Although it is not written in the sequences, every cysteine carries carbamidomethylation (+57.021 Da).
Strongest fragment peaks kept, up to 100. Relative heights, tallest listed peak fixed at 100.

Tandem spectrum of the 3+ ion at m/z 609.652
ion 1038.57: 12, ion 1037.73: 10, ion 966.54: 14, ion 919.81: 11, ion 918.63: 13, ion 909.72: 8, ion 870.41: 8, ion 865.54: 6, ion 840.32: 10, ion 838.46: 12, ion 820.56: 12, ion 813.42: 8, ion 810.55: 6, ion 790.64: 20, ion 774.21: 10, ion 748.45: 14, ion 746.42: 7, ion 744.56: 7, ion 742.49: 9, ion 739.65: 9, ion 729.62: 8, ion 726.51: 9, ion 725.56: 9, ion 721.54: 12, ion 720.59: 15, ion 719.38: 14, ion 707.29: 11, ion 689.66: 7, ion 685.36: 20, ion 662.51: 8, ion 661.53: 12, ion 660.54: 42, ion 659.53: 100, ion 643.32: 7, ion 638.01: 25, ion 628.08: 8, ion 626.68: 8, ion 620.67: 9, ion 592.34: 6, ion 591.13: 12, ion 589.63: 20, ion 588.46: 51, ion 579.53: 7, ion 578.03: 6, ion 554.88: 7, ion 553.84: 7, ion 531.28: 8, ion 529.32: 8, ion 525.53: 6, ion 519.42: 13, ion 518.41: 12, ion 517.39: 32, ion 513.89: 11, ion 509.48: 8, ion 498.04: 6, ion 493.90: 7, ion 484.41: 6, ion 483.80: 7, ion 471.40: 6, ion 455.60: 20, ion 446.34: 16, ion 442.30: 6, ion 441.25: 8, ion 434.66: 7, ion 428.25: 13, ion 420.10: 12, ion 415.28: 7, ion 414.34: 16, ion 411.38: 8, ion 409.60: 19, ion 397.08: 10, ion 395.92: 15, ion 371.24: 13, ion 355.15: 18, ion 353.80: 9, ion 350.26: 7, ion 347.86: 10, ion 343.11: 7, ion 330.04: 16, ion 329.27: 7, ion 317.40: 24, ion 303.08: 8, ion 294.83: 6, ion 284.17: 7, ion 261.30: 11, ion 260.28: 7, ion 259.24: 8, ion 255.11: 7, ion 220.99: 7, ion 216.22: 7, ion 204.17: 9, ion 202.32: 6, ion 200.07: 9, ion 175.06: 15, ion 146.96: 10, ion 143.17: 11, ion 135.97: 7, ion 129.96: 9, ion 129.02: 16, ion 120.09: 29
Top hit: VPYYTTLAGAMAAAEGIK 0.99
PTMs: none
Cleavages seen: 9 of 17
Observed mass: 1825.934 Da
Stretches of unproven order: V1-L7, G16-K18
Peaks accounted for: 259.24 [y5++], 294.83 [y6++], 317.40 [y3], 395.92 [y8++], 446.34 [y4], 517.39 [y5], 518.41 [y5 M+1], 519.42 [b10++], 588.46 [y6], 589.63 [y6 M+1], 620.67 [b12++], 659.53 [y7], 660.54 [y7 M+1], 725.56 [b6 or y15-H2O++], 790.64 [y8], 810.55 [a7], 820.56 [b7-H2O], 838.46 [b7], 909.72 [b8], 918.63 [y10], 966.54 [b9], 1037.73 [b10]

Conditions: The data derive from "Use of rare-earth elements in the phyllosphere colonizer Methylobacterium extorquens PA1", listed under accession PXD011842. The specimen is from Methylorubrum extorquens PA1. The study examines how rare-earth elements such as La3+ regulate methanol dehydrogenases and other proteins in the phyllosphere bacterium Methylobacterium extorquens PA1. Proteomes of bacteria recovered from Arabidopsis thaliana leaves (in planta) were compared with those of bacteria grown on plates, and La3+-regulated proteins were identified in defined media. Recorded for this sample: strain: PA1; material: bacterial cells. Enzyme: trypsin. MS/MS on Orbitrap Fusion, fragmentation by HCD. MS2 resolution: low (0.5 m/z tolerance).